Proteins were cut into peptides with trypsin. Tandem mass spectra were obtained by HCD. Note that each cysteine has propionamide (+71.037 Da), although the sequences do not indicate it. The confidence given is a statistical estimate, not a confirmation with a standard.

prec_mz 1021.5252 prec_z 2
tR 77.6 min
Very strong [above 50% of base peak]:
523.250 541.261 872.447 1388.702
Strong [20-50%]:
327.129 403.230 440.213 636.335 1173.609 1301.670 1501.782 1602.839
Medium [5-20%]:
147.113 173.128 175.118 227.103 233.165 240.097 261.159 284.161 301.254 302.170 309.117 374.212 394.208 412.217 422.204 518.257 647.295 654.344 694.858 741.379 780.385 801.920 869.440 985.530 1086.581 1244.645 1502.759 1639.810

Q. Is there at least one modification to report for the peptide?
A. Yes, it has cyclisation to pyroglutamate on the N-terminus.

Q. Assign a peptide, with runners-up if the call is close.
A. (pyro)-QQSITISGASTLPKEDVER, probability 99%

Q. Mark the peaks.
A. y1 = 175.12; y3 = 403.23; y4 = 518.26; y5 = 647.30; y7 = 872.45; y8 = 985.53; y9 = 1086.58; y10 = 1173.61; y11 = 1244.65; y12 = 1301.67; y13 = 1388.70; y13^2+ = 694.86; y14 = 1501.78; y15 = 1602.84; y15^2+ = 801.92; b2 = 240.10; b3 = 327.13; b4 = 440.21; b5 = 541.26; b6 = 654.34; b7 = 741.38; b9 = 869.44; b16 = 1639.81; b3-H2O = 309.12; b4-H2O = 422.20; b5-H2O = 523.25; b6-H2O = 636.34; b8-H2O = 780.39; a4 = 412.22; SIT-H2O internal = 284.16; SIT internal = 302.17